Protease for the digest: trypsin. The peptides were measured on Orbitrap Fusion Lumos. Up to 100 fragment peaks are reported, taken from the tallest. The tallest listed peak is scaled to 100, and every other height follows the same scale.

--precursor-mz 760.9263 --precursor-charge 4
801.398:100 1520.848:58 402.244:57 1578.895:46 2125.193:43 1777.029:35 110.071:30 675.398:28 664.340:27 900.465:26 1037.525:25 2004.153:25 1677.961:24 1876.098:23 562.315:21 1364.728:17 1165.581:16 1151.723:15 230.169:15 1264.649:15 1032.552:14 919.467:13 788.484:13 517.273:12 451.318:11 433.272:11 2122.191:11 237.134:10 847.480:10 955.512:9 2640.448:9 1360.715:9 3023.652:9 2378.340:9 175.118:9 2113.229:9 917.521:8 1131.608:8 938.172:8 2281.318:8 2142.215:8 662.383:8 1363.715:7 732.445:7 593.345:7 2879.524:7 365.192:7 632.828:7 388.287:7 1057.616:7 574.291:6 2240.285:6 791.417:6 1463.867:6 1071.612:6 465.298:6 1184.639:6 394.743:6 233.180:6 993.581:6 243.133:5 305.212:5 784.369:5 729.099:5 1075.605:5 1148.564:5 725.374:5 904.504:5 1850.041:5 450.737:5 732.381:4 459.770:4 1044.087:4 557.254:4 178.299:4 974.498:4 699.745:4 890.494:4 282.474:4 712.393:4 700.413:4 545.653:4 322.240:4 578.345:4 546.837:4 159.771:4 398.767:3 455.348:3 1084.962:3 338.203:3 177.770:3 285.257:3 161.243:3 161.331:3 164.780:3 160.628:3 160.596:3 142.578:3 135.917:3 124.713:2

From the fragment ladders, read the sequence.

The neutral mass calculated from the precursor m/z 760.9263 and charge 4+ is 3039.676 Da.

The y series goes from the C-terminus, and its starting value is water plus a proton (19.018):
y1 175.118: +156.100 = R
y? 402.244: +227.126 = a gap consistent with A + R, or L/I + N, or Q + V
y? 517.273: +115.029 = D
y? 664.340: +147.067 = F
y? 801.398: +137.058 = H
y? 900.465: +99.067 = V
y? 1037.525: +137.060 = H
y? 1165.581: +128.056 = Q
y? 1264.649: +99.068 = V
y? 1363.715: +99.066 = V
Final y -> MH+: 1676.97 = a gap that this step does not resolve

b ladder as read from the N-terminus, with a proton (1.007) as the base:
b1 433.272: +432.265 = Q with the terminal +304.21
b2 562.315: +129.043 = E
b3 675.398: +113.083 = L/I
b4 788.484: +113.086 = L/I
b5 917.521: +129.037 = E
b7 1463.867: +546.346 = a gap consistent with K(+304.21) + N
b8 1578.895: +115.028 = D
b9 1677.961: +99.066 = V
b10 1777.029: +99.068 = V
b11 1876.098: +99.069 = V
b12 2004.153: +128.055 = Q
b14 2240.285: +236.132 = a gap consistent with H + V

The steps fix [TMTpro]-QELLE[546.346]DVVVQHVHFD[227.126]R, where a mass stands for residues that they leave open. Mass does not tell L from I, so L stands for either.

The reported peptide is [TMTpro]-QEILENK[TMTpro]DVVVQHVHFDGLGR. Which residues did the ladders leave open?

- NK[TMTpro]: calculated 546.345, observed 546.346
- GLG: calculated 227.127, observed 227.126
The peptide's calculated mass is 3039.675 Da.

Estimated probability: 99%
Labelled peaks: y1 at 175.12; y4 at 402.24; y5 at 517.27; y6 at 664.34; y7 at 801.40; y8 at 900.47; y8++ at 450.74; y9 at 1037.53; y10 at 1165.58; y11 at 1264.65; y11++ at 632.83; y12 at 1363.72; b1 at 433.27; b2 at 562.32; b3 at 675.40; b4 at 788.48; b5 at 917.52; b7 at 1463.87; b8 at 1578.90; b9 at 1677.96; b10 at 1777.03; b11 at 1876.10; b12 at 2004.15; b14 at 2240.29; y7-NH3 at 784.37; y10-NH3 at 1148.56; y10-H2O++ at 574.29; b12-H2O++ at 993.58; p++ at 1520.85; int HV at 237.13; int EI at 243.13; int VQH at 365.19; int ENK[TMTpro]D at 791.42; immonium H at 110.07; cleaved tag at 305.21